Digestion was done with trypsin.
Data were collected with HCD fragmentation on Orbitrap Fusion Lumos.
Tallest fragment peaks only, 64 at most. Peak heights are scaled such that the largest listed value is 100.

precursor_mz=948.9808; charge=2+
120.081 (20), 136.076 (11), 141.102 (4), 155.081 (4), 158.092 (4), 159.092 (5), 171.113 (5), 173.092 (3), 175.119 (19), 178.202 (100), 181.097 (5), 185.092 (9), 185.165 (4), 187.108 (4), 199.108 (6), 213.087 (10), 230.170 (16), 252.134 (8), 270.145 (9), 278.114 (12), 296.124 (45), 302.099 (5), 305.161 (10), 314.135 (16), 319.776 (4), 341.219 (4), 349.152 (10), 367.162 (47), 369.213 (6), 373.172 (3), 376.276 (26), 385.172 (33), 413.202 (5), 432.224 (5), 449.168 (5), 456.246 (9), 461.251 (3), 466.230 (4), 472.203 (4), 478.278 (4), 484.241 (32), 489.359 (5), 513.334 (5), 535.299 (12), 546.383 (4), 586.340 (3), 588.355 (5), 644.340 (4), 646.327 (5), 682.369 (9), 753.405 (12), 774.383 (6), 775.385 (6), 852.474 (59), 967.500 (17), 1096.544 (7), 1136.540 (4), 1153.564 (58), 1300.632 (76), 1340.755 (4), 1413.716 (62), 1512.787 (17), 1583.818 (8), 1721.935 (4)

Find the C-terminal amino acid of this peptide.
Arginine, symbol R.

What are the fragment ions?
175.119 y1 +R
478.278 y4 +GVF
535.299 y5 +G
682.369 y6 +F
753.405 y7 +A
852.474 y8 +V
967.500 y9 +D
1096.544 y10 +E
1153.564 y11 +G
1300.632 y12 +F
1413.716 y13 +I
1512.787 y14 +V
1583.818 y15 +A
213.087 b2 +DP
314.135 b3 +T
385.172 b4 +A
484.241 b5 +V
158.092 y1-NH3
305.161 y2-NH3
461.251 y4-NH3
1136.540 y11-NH3
296.124 b3-H2O
367.162 b4-H2O
466.230 b5-H2O
185.092 a2
456.246 a5
155.081 internal TA-H2O
171.113 internal AV
173.092 internal TA
181.097 internal PT-H2O
199.108 internal PT
252.134 internal PTA-H2O
270.145 internal PTA
302.099 internal GED
369.213 internal PTAV
449.168 internal FGED
120.081 imm(F)

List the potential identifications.
  DPTAVIFGEDVAFGGVFR (confidence 0.99)

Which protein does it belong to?
2-oxoisovalerate dehydrogenase subunit beta, mitochondrial (Bckdhb, Q6P3A8), residues 86 to 103.

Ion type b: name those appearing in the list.
b2, b3, b4 and b5.